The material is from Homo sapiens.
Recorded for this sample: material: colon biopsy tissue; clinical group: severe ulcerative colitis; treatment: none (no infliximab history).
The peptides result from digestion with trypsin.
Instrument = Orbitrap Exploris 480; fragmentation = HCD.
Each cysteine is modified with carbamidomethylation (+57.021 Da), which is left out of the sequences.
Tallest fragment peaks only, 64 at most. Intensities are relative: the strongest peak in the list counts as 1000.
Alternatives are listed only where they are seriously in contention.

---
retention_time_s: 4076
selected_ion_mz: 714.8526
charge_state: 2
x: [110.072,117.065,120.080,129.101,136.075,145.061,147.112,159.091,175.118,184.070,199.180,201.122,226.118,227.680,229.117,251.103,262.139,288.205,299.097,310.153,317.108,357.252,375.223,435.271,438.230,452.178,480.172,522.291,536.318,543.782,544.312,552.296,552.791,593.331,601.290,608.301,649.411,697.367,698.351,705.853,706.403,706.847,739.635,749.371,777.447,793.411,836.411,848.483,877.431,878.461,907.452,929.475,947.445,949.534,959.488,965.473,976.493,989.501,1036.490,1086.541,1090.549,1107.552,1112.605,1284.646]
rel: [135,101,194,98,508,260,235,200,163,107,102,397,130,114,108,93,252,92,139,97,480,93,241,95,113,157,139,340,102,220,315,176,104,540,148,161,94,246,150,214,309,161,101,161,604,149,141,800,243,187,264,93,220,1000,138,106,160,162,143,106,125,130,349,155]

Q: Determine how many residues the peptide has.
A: 14 amino acid residues.

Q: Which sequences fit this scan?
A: GSGDYTAAIAFLDK
Estimated confidence: confident
Alternative assignments: none

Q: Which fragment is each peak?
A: y(9) (949.534) | y(8) (848.483) | y(7) (777.447) | y(5) (593.331) | immonium Y (136.075) | b(4) (317.108) | LD-CO internal (201.122) | y(10) (1112.605) | y(4) (522.291) | b(2) (145.061) | y(2) (262.139) | y(3) (375.223) | y(1) (147.112) | precursor-H2O^2+ (705.853) | immonium F (120.080) | a(5) (452.178) | y(12) (1284.646) | b(5) (480.172) | b(4)-H2O (299.097) | LD internal (229.117) | b(3)-H2O (184.070) | a(2) (117.065) | y(1)-H2O (129.101)

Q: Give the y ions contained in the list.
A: y1, y2, y3, y4, y5, y7, y8, y9, y10 and y12.

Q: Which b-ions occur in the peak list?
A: b2, b4 and b5.